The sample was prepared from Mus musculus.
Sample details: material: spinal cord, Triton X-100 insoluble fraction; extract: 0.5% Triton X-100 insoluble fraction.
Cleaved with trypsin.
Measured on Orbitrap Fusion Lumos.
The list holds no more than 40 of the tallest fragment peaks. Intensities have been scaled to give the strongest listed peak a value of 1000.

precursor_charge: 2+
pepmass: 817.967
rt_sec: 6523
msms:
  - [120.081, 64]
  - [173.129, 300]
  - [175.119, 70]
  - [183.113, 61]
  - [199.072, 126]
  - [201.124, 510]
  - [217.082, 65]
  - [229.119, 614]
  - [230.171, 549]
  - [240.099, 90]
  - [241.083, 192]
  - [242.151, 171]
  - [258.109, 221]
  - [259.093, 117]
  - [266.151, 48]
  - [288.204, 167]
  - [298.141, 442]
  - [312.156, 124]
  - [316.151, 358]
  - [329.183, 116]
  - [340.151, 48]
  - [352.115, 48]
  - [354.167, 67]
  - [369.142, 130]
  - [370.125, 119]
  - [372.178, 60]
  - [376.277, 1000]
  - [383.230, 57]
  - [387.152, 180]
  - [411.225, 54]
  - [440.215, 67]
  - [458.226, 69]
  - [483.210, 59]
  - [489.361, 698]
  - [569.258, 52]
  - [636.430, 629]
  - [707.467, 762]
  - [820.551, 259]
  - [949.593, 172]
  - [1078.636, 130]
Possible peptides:
1) VESLQEEIAFLK(tmt) (confidence 99%)
Modifications: a TMT 6/10/11-plex tag on K12
Formula: C72[13C]4H124N15[15N]O23
Theoretical neutral mass: 1633.9130 Da
Backbone bonds with an ion: 9 of 11
Source protein: Vimentin (Vim, P20152)
Location: 224-235
Protein's organism: Mus musculus
Precursor neutral mass: 1633.919 Da
Order taken from the database: V1-E2, L4-Q5
Annotated peaks: {"376.277": "y1", "489.361": "y2", "636.430": "y3", "707.467": "y4", "820.551": "y5", "949.593": "y6", "1078.636": "y7", "229.119": "b2", "316.151": "b3", "298.141": "b3-H2O", "411.225": "b4-H2O", "201.124": "a2", "199.072": "int. ES-H2O", "217.082": "int. ES", "240.099": "int. QE-H2O", "241.083": "int. EE-H2O", "242.151": "int. LQ", "258.109": "int. QE", "259.093": "int. EE", "329.183": "int. SLQ", "354.167": "int. EEI-H2O", "369.142": "int. QEE-H2O", "372.178": "int. EEI", "387.152": "int. QEE", "458.226": "int. ESLQ", "120.081": "immonium F", "230.171": "whole tag"}